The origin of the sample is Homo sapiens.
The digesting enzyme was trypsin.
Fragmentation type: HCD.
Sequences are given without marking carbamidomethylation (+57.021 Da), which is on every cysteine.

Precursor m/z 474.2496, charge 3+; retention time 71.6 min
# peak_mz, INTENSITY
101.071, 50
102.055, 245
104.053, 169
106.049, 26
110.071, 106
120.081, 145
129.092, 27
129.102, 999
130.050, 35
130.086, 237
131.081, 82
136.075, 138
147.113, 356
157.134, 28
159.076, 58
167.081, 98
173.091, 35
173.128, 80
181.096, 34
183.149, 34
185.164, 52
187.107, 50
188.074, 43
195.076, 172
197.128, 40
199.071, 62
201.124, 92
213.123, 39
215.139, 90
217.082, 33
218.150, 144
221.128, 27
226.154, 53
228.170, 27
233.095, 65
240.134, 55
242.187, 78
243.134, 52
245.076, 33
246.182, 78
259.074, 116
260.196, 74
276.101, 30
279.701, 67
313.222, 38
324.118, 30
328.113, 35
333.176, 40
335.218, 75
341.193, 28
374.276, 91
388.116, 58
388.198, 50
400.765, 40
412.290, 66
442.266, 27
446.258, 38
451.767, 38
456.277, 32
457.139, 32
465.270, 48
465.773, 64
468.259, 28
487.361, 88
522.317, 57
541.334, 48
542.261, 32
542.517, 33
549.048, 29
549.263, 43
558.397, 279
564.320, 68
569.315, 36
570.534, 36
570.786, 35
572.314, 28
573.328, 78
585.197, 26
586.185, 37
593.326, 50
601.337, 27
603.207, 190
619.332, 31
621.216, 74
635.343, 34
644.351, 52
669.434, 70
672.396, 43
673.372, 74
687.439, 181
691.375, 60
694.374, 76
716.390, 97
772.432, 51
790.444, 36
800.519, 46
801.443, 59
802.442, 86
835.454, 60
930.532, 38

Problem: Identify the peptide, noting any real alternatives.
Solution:
- QM[+15.9949]ESELEALKVK	near certain

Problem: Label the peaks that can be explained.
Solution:
  101.07 a1
  102.06 immonium E
  104.05 immonium M
  129.10 y1-H2O
  130.09 y1-NH3
  147.11 y1
  228.17 y2-H2O
  246.18 y2
  259.07 b2-NH3
  276.10 b2
  279.70 y5++
  313.22 internal ALK
  335.22 y6-H2O++
  374.28 y3
  388.12 b3-NH3
  400.77 y7++
  412.29 internal ALKV
  442.27 internal EALK
  456.28 y8-H2O++
  487.36 y4
  558.40 y5
  564.32 y10-H2O++
  573.33 y10++
  603.21 b5-H2O
  621.22 b5
  669.43 y6-H2O
  687.44 y6
  800.52 y7

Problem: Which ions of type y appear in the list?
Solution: y1, y2, y3, y4, y5, y6, y7 and y10.

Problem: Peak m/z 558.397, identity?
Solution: The peak at m/z 558.397 is assigned to y5, which represents the last 5 residues (ALKVK), charge 1+.

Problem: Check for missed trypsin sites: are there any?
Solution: It contains 1, located after K10.

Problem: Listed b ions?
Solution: b2 and b5.